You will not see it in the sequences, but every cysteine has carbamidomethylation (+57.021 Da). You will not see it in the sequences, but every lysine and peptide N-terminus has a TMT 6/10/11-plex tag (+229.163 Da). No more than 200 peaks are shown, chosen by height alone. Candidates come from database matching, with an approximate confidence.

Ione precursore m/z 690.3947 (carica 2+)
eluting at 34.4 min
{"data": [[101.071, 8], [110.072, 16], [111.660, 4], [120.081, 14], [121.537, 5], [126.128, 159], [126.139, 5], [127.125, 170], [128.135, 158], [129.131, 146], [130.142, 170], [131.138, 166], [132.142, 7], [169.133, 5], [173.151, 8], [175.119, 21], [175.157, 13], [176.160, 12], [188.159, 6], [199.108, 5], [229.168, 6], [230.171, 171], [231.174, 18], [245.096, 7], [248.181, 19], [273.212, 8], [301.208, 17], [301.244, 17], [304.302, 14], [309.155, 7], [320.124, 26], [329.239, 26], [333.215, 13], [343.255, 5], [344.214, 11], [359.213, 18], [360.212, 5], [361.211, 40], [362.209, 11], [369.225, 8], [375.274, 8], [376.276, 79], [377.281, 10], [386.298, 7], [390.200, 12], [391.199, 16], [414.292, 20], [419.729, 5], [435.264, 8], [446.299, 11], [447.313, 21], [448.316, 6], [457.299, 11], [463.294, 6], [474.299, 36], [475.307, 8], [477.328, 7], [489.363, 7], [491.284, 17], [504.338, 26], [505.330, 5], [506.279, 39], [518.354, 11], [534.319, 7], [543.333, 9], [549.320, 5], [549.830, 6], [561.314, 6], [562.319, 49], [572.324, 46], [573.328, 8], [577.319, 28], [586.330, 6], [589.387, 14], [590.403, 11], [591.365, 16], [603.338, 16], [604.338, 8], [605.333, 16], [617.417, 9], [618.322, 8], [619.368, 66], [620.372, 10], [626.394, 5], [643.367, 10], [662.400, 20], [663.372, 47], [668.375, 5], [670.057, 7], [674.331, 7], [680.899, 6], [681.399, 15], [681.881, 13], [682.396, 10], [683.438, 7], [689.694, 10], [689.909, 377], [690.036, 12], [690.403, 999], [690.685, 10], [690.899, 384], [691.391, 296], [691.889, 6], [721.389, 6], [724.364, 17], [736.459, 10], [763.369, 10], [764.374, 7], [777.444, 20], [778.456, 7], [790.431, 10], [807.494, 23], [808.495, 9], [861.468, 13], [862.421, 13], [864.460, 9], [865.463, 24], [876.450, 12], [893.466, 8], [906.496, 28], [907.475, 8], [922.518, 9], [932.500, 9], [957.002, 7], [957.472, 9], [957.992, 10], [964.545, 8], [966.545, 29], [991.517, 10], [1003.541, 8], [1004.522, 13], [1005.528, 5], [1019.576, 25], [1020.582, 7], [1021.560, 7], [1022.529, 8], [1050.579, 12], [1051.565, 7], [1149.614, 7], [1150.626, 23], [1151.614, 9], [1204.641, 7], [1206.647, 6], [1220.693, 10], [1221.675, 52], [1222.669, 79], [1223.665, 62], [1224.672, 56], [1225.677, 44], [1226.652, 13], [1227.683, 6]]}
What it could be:
#1 MIECIQK - 0.99
Modifications: only the fixed ones
Formula: C54[13C]8H108N12[15N]2O16S2
Calculated monoisotopic mass: 1378.7718 Da
Share of listed intensity explained: 30%
Order not shown by the fragments: none
Assigned peaks: 230.171 [whole tag] | 127.125 [reporter ion] | 130.142 [reporter ion] | 131.138 [reporter ion] | 126.128 [reporter ion] | 128.135 [reporter ion] | 129.131 [reporter ion] | 376.276 [y1] | 361.211 [b1] | 474.299 [b2] | 906.496 [y5] | 504.338 [y2] | 1019.576 [y6] | 777.444 [y4] | 231.174 [whole tag 13C] | 603.338 [b3] | 681.399 [precursor-H2O++] | 1004.522 [b6] | 333.215 [a1] | 681.881 [precursor-NH3++] | 876.450 [b5] | 446.299 [a2] | 763.369 [b4] | 377.281 [y1 13C] | 617.417 [y3] | 101.071 [Q immonium] | 475.307 [b2 13C] | 604.338 [b3 13C] | 764.374 [b4 13C] | 1020.582 [y6 13C] | 132.142 [reporter ion 13C] | 1005.528 [b6 13C]

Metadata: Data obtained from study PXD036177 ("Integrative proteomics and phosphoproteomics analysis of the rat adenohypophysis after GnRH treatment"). The sample was obtained from Rattus norvegicus. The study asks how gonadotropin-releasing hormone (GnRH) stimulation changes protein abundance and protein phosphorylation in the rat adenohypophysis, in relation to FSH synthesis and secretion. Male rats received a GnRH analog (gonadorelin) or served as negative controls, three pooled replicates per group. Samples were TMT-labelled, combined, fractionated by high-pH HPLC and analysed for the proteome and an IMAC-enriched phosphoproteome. Recorded for this sample: material: adenohypophysis; multiplexed conditions: negative control and GnRH (gonadorelin) treated. The peptides come from proteins digested with trypsin. The fragmentation method was HCD, and the measurements were made on Q Exactive HF.